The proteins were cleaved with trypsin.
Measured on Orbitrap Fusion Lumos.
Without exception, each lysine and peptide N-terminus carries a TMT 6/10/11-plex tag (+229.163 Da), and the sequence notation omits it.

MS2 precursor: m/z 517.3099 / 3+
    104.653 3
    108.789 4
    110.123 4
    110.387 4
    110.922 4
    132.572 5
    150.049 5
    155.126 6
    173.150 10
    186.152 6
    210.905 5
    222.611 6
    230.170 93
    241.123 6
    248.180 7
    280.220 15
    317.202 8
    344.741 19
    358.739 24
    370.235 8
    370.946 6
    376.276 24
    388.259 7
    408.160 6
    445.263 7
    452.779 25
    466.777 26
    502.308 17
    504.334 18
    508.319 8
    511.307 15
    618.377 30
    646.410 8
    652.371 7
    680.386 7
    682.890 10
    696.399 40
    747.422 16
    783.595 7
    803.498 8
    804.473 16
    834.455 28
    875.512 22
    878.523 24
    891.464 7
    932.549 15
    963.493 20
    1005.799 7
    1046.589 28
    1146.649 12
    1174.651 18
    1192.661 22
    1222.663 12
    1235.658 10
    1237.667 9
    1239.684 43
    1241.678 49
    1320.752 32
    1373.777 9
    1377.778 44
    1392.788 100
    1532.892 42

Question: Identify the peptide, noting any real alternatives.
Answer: KESENQK (0.99)

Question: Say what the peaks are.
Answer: 230.170 = cleaved tag; 618.377 = y3+; 834.455 = y5+; 1046.589 = b5+; 466.777 = b4++; 376.276 = y1+; 358.739 = b2++; 963.493 = y6+; 1174.651 = b6+; 504.334 = y2+; 747.422 = y4+; 932.549 = b4+; 511.307 = prec-H2O+++; 1146.649 = a6+; 803.498 = b3+